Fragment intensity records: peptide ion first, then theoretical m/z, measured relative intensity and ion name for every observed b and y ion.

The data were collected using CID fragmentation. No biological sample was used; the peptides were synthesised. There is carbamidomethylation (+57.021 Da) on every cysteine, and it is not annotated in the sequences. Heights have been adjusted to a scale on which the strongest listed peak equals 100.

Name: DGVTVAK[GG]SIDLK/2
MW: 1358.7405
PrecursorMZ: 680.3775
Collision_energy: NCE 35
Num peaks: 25
260.197 20 y2
272.124 8 b3
373.172 9 b4
375.224 16 y3
409.243 5 y6²⁺
436.727 3 b8²⁺
444.761 7 y7²⁺
472.240 4 b5
488.308 11 y4
494.295 3 y8²⁺
543.277 7 b6
544.819 41 y9²⁺
575.340 42 y5
594.353 5 y10²⁺
607.325 1 b11²⁺
622.864 29 y11²⁺
785.415 18 b7
817.478 38 y6
872.447 5 b8
888.515 100 y7
985.531 11 b9
987.583 31 y8
1088.631 28 y9
1100.558 24 b10
1213.642 9 b11

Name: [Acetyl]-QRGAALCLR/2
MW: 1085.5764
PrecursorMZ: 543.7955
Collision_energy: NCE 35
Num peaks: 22
175.119 24 y1
228.122 3 b4²⁺
288.203 12 y2
320.182 5 b6²⁺
327.178 27 b2
352.200 1 y6²⁺
380.710 2 y7²⁺
384.199 14 b3
400.198 2 b7²⁺
448.234 21 y3
455.236 11 b4
456.740 4 b8²⁺
458.761 40 y8²⁺
526.273 55 b5
561.318 26 y4
632.355 37 y5
639.357 49 b6
703.392 56 y6
760.413 100 y7
799.388 40 b7
912.472 30 b8
916.515 24 y8

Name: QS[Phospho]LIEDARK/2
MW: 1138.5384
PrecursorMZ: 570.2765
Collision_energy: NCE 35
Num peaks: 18
296.064 4 b2
303.214 8 y2
309.664 1 y5²⁺
366.206 22 y6²⁺
374.251 100 y3
409.148 3 b3
422.748 56 y7²⁺
489.278 56 y4
497.224 32 b8²⁺
506.247 17 y8²⁺
618.321 56 y5
651.275 17 b5
731.405 18 y6
766.302 16 b6
837.339 1 b7
844.489 14 y7
993.440 7 b8
1011.487 4 y8

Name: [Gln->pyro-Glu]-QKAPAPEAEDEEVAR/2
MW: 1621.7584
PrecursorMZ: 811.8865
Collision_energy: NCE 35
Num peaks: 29
240.134 2 b2
311.171 5 b3
345.224 4 y3
408.224 6 b4
453.222 1 b9²⁺
474.267 4 y4
479.261 26 b5
572.759 37 y10²⁺
576.314 1 b6
603.310 16 y5
608.278 7 y11²⁺
639.778 1 b12²⁺
656.804 27 y12²⁺
692.323 18 y13²⁺
705.357 7 b7
718.337 9 y6
776.394 4 b8
847.379 10 y7
905.436 2 b9
918.416 25 y8
1020.463 10 b10
1047.459 4 y9
1144.512 100 y10
1149.506 2 b11
1215.549 5 y11
1278.548 3 b12
1312.602 13 y12
1377.617 2 b13
1383.639 3 y13

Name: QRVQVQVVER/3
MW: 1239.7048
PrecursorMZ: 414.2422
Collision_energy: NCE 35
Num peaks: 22
175.119 24 y1
202.119 5 y3²⁺
251.653 9 y4²⁺
256.651 19 b4²⁺
285.167 3 b2
304.162 14 y2
306.185 43 b5²⁺
315.682 16 y5²⁺
365.216 12 y6²⁺
370.214 93 b6²⁺
384.235 7 b3
403.230 95 y3
419.748 3 b7²⁺
469.283 7 b8²⁺
478.780 3 y8²⁺
502.298 100 y4
512.294 28 b4
533.804 3 b9²⁺
611.362 24 b5
630.357 31 y5
729.425 3 y6
739.421 5 b6

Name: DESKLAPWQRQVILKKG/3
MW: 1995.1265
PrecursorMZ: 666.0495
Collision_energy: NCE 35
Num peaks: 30
204.134 11 y2
245.077 8 b2
329.237 4 y6²⁺
332.229 8 y3
371.193 1 b7²⁺
445.313 8 y4
460.204 8 b4
464.232 3 b8²⁺
471.316 3 y8²⁺
528.261 3 b9²⁺
535.346 4 y9²⁺
558.397 8 y5
573.288 25 b5
606.312 9 b10²⁺
628.385 32 y10²⁺
644.325 23 b6
657.466 38 y6
676.912 34 y11²⁺
712.430 39 y12²⁺
719.875 13 b12²⁺
741.378 4 b7
768.972 100 y13²⁺
776.418 27 b13²⁺
785.524 4 y7
833.020 57 y14²⁺
876.536 29 y15²⁺
897.007 92 b15²⁺
927.457 1 b8
941.625 3 y8
1438.744 3 b12

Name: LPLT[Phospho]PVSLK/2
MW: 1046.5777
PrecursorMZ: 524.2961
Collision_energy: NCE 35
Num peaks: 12
211.144 4 b2
260.197 1 y2
324.228 2 b3
347.229 6 y3
419.228 15 y7²⁺
467.754 100 y8²⁺
505.242 4 b4
543.350 23 y5
701.363 2 b6
724.364 3 y6
837.448 11 y7
934.501 4 y8

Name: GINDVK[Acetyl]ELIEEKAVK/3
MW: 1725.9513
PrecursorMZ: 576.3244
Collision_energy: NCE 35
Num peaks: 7
171.113 2 b2
285.156 1 b3
499.251 1 b5
614.861 7 y10²⁺
664.395 4 y11²⁺
721.909 14 y12²⁺
778.930 100 y13²⁺

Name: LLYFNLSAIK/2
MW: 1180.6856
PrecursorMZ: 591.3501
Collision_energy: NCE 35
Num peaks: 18
227.175 22 b2
260.197 4 y2
331.234 7 y3
390.239 7 b3
418.266 7 y4
478.266 33 y8²⁺
531.350 6 y5
534.808 7 y9²⁺
537.307 5 b4
645.393 12 y6
651.350 3 b5
764.434 3 b6
792.461 29 y7
851.466 5 b7
922.503 3 b8
955.525 100 y8
1035.587 4 b9
1068.609 3 y9

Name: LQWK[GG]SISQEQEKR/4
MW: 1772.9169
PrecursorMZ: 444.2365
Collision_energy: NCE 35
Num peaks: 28
175.119 1 y1
216.632 2 y3²⁺
242.150 14 b2
302.154 2 y7³⁺
303.214 5 y2
335.687 19 b4²⁺
339.849 4 y8³⁺
345.182 2 y5²⁺
368.860 4 y9³⁺
379.203 4 b5²⁺
409.212 5 y6²⁺
428.229 9 b3
432.257 4 y3
435.745 20 b6²⁺
449.572 1 y10³⁺
452.728 100 y7²⁺
479.261 1 b7²⁺
509.270 16 y8²⁺
511.599 66 y11³⁺
543.291 4 b8²⁺
552.786 77 y9²⁺
554.285 17 y12³⁺
560.315 2 y4
607.812 2 b9²⁺
670.367 3 b4
673.855 1 y10²⁺
689.358 3 y5
757.399 2 b5